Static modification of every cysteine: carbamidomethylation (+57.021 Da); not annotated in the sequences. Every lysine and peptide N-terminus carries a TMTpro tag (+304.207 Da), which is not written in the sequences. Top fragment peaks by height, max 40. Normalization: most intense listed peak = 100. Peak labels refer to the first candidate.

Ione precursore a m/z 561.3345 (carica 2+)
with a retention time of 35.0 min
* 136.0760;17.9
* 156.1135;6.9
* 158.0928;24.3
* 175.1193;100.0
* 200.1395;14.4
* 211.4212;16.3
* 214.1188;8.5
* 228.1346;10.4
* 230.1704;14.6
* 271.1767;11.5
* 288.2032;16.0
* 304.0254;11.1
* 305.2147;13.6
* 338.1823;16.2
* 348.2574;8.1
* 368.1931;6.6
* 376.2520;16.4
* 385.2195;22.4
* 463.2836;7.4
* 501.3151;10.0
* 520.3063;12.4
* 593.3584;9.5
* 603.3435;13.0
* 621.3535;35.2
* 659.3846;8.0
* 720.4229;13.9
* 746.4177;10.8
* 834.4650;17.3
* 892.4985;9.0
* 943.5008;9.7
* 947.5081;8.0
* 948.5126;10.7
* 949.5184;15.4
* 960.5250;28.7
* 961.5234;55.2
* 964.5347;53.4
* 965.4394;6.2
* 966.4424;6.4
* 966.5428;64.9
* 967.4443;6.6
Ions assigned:
175.1193	y1+
288.2032	y2+
501.3151	y4+
659.3846	y6+
746.4177	y7+
376.2520	b1+
463.2836	b2+
520.3063	b3+
621.3535	b4+
720.4229	b5+
834.4650	b6+
158.0928	y1-NH3+
271.1767	y2-NH3+
385.2195	y3-NH3+
603.3435	b4-H2O+
348.2574	a1+
593.3584	a4+
200.1395	internal-NI-CO
214.1188	internal-VN
228.1346	internal-NI
305.2147	cleaved tag
Likeliest peptide: ASGTVNIR
Estimated probability: 0.99
Next best: n/a
Modifications: only the fixed ones
Calculated mass: 1120.6525 Da
Error: +1.7 ppm
Intensity explained: 51%
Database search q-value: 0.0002
Measured neutral mass: 1120.654 Da
Order not shown by the fragments: none

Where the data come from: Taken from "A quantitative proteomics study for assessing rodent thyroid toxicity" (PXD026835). organism=Rattus norvegicus. Tissue lysed in RIPA buffer with inhibitors; SP3 digestion with trypsin; TMTpro 16-plex labelling; two fractions; nano-LC (UltiMate 3000, NanoMate ESI) on Q Exactive HF, top-15 data-dependent acquisition. Conditions of this sample: strain: Wistar (RjHan:WI), male; material: liver; fraction: 1. The enzyme used for digestion was trypsin. Spectra were acquired by HCD fragmentation; the instrument was Q Exactive HF.